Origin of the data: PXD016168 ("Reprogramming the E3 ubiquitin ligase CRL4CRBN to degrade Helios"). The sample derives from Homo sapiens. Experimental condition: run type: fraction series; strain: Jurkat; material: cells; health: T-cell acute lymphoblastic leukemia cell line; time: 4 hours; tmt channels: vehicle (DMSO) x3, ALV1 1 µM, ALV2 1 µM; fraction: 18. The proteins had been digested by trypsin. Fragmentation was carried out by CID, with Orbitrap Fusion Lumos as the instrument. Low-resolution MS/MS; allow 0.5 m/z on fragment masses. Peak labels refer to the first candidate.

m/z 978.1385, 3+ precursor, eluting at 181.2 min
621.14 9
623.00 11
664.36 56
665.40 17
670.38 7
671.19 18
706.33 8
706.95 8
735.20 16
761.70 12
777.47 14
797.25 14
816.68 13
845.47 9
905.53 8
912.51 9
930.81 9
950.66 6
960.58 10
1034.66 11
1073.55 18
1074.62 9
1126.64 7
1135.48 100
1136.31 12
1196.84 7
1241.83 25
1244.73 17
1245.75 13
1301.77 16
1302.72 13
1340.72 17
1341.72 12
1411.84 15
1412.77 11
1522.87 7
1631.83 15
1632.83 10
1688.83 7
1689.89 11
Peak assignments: 623.00 = y10 2+ | 664.36 = y5 | 665.40 = y5 M+1 | 735.20 = b11 2+ | 761.70 = y13 2+ | 777.47 = y6 | 797.25 = y14 2+ | 816.68 = b12 2+ | 905.53 = y7 | 930.81 = y17 2+ | 1034.66 = y8 | 1073.55 = b6 | 1074.62 = b6 M+1 | 1135.48 = b18 2+ | 1244.73 = y10 | 1245.75 = y10 M+1 | 1301.77 = y11 | 1302.72 = y11 M+1 | 1340.72 = b9 | 1341.72 = b9 M+1 | 1411.84 = b10 | 1412.77 = b10 M+1 | 1631.83 = b12 | 1632.83 = b12 M+1 | 1688.83 = b13
Call: [TMT6plex]-YIYDQ[Deamidated]C[Carbamidomethyl]PAVAGYGPIEQLPDYNR (low)